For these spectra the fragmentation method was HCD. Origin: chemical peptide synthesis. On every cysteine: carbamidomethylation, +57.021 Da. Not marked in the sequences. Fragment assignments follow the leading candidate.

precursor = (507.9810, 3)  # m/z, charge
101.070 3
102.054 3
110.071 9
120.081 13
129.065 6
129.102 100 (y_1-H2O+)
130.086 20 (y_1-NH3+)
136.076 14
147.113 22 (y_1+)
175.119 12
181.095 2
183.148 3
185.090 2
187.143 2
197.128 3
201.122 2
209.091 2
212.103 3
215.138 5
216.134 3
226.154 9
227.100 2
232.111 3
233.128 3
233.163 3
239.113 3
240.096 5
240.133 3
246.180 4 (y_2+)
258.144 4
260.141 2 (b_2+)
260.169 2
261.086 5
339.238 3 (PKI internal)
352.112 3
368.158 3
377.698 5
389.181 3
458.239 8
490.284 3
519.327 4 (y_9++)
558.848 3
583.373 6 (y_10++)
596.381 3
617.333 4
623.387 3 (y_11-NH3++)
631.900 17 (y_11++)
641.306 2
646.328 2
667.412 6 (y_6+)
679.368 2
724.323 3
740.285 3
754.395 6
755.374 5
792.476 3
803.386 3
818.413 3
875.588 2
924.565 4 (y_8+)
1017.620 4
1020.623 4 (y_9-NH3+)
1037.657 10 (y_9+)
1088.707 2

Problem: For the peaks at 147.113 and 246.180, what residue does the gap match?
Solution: Observed difference: 99.067. Matching residue: valine (V). Residue mass: 99.068.

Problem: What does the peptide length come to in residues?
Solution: The peptide is 13 residues long.

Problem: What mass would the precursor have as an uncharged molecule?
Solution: With 1.00728 as the proton mass, (m/z − 1.00728) × 3 = 1520.921 Da.

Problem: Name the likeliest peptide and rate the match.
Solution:
1) MKPKITRPPINVK (0.99)

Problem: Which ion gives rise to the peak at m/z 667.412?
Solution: m/z 667.412, ion y_6+, the last 6 residues (PPINVK), charge 1+.

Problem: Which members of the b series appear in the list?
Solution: b2.

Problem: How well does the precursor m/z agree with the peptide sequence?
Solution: Calculated m/z: 507.9814; error: -0.9 ppm.

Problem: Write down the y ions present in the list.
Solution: y1, y2, y6, y8, y9, y10 and y11.